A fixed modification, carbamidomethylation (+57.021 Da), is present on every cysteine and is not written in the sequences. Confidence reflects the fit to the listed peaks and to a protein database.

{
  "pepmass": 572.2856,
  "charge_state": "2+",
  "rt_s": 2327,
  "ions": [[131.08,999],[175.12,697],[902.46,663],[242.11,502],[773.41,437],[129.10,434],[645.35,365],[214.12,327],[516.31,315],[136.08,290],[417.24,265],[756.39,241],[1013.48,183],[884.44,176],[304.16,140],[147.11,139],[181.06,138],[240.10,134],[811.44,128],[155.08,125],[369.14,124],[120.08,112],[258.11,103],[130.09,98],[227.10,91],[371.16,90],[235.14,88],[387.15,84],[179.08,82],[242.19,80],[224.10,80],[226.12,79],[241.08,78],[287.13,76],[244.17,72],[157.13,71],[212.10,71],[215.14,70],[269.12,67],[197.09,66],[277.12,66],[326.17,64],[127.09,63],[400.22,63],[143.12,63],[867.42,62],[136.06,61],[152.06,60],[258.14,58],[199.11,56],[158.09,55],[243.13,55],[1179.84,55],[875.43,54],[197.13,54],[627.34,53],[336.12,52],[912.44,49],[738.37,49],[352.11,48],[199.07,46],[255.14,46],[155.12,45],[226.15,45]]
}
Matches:
* [Delta:H(2)C(2)]-SQEQEVLER, probable
Mods: an acetaldehyde adduct on the N-terminus; Precursor mass error: -0.1 ppm; Matched intensity: 55%; Bonds covered: 7 of 8; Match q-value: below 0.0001; Protein: Apoptotic chromatin condensation inducer in the nucleus (ACIN1, Q9UKV3); Residues: 328-336; Measured neutral mass: 1142.557 Da; Order taken from the database: S1-Q2
Matched peaks: y1-NH3 (158.09) | y1 (175.12) | a2 (214.12) | internal LE-CO (215.14) | b2-H2O (224.10) | internal QE-H2O (240.10) | b2 (242.11) | internal LE (243.13) | internal QE (258.11) | y2-NH3 (287.13) | y2 (304.16) | internal EQE-H2O (369.14) | b3 (371.16) | internal EQE (387.15) | y3-NH3 (400.22) | y3 (417.24) | y4 (516.31) | y5-H2O (627.34) | y5 (645.35) | y6-NH3 (756.39) | y6 (773.41) | y7-H2O (884.44) | y7 (902.46) | y8-NH3 (1013.48)

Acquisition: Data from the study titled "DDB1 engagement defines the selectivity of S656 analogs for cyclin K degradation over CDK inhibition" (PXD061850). Origin (species): Homo sapiens. The sample: strain: OCI-AML5; material: cells. The protease used was trypsin. Peptides were fragmented with HCD and the spectra were recorded on Q Exactive HF.